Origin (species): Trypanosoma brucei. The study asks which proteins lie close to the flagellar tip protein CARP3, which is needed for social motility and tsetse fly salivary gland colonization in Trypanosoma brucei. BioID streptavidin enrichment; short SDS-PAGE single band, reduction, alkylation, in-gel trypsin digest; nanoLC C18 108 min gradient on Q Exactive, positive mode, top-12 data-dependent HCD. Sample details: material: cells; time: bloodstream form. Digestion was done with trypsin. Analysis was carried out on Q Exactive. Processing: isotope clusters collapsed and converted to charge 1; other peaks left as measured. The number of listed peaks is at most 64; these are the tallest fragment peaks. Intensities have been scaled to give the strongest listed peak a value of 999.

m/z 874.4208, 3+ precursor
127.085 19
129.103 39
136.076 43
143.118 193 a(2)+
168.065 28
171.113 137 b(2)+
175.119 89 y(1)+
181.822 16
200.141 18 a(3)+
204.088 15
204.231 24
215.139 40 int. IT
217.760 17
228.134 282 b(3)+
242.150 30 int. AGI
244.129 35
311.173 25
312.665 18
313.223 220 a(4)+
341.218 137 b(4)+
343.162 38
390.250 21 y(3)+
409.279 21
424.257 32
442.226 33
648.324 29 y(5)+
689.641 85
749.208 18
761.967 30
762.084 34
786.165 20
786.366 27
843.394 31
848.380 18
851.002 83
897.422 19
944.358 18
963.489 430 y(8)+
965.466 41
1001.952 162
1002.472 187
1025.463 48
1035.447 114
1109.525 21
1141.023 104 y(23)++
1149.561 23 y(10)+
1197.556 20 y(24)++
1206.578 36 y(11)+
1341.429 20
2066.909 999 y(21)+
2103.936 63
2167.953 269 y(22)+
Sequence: VAGIITPM(ox)GAAGGSSEGGEPFAEESKR, 90%
Calculated mass: 2620.2439 Da | Measured neutral mass: 2620.241 Da | Order not fixed by the main ion series: V1-A2, P7-E16, G18-E19, P20-A22, S25-K26